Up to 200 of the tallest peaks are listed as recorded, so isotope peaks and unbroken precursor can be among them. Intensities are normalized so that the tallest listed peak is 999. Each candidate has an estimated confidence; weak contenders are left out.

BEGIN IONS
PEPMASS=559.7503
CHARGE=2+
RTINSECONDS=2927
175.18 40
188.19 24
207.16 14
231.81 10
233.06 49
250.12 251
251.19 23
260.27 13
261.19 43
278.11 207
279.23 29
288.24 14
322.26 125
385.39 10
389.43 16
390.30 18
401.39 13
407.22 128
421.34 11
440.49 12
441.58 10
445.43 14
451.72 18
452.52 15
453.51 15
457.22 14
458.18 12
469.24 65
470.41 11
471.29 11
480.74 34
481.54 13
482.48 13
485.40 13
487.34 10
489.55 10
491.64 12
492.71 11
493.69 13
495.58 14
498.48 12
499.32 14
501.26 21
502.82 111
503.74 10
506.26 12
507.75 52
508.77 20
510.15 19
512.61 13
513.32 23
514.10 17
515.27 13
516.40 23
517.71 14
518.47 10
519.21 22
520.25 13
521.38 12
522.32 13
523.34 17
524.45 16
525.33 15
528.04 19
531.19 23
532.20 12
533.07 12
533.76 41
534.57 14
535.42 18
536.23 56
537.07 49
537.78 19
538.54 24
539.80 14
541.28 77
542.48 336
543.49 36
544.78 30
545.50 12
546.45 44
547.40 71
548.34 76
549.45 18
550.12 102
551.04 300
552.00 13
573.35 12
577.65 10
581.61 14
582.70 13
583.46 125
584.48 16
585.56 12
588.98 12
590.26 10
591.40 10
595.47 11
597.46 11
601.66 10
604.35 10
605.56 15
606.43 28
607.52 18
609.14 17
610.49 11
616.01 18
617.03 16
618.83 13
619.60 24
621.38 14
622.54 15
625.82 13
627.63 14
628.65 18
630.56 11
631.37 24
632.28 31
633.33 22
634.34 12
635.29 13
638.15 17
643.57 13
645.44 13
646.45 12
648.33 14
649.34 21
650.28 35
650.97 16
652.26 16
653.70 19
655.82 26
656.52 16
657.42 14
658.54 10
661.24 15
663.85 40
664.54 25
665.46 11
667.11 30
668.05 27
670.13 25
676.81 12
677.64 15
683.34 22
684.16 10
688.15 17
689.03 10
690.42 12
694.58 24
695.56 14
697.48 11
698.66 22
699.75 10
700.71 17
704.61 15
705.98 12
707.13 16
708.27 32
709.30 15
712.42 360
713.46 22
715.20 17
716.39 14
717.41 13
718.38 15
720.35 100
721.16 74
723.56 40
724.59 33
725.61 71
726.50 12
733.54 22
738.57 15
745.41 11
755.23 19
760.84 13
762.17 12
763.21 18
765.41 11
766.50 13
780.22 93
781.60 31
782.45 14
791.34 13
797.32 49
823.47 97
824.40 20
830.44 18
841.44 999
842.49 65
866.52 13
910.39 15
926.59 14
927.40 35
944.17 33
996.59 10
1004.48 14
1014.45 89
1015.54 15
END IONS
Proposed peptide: NYEENFFR - 0.99
PTMs: none; Cleavages seen: 7 of 7; Neutral mass: 1117.486 Da; Residues whose order the peaks leave open: none
Fragment assignments:
175.18 → y1
250.12 → a2
261.19 → b2-NH3
278.11 → b2
322.26 → y2
407.22 → b3
469.24 → y3
470.41 → y3 isotope
502.82 → y7 2+
519.21 → b4-NH3
536.23 → b4
551.04 → precursor-H2O 2+
583.46 → y4
584.48 → y4 isotope
632.28 → b5-H2O
650.28 → b5
712.42 → y5
713.46 → y5 isotope
780.22 → b6-NH3
797.32 → b6
823.47 → y6-H2O
841.44 → y6
842.49 → y6 isotope
927.40 → b7-NH3

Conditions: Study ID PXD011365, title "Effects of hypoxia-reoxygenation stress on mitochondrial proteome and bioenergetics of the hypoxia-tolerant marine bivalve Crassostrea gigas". Derived from Magallana gigas. Conditions of this sample: material: gill mitochondria. Enzyme: trypsin. Peptide fragmentation: CID. Low-resolution MS/MS; allow 0.5 m/z on fragment masses.